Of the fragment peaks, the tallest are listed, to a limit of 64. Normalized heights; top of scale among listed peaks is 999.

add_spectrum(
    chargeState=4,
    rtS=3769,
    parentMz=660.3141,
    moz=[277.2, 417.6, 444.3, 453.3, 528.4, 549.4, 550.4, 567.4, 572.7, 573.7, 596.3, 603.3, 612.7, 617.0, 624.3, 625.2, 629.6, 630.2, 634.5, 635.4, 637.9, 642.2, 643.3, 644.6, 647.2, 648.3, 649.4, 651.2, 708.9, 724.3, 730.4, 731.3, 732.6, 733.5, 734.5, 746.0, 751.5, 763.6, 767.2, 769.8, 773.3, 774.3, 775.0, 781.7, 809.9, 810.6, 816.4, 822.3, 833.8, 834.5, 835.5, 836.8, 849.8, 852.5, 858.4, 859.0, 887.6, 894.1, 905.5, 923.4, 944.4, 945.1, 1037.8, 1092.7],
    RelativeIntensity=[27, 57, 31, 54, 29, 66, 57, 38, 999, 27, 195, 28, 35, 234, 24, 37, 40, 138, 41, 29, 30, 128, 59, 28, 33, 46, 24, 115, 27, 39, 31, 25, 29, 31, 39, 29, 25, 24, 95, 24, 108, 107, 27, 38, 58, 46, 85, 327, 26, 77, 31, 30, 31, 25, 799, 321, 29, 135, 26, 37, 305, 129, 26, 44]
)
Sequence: SSFENSVTAPAGNQGHGLDK[+8.0142]SEFDK[+8.0142]
Chance of being right: 99%
Formula: C99[13C]12H168N28[15N]4O42
Backbone bonds with an ion: 7 of 24
Organism: Staphylococcus aureus
Ions assigned: 572.7: y16+++, 596.3: y10++ or y17+++, 630.2: y18+++, 746.0: y13++, 767.2: y22-H2O+++, 773.3: y22+++, 809.9: y15++, 822.3: y23+++, 852.5: b8+, 858.4: y16++, 894.1: y17++, 923.4: b9+, 944.4: y18++

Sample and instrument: Source species: Staphylococcus aureus subsp. aureus str. Newman. Digestion protease: trypsin. Fragmentation was done with CID. Expect fragment mass errors of up to 0.5 m/z.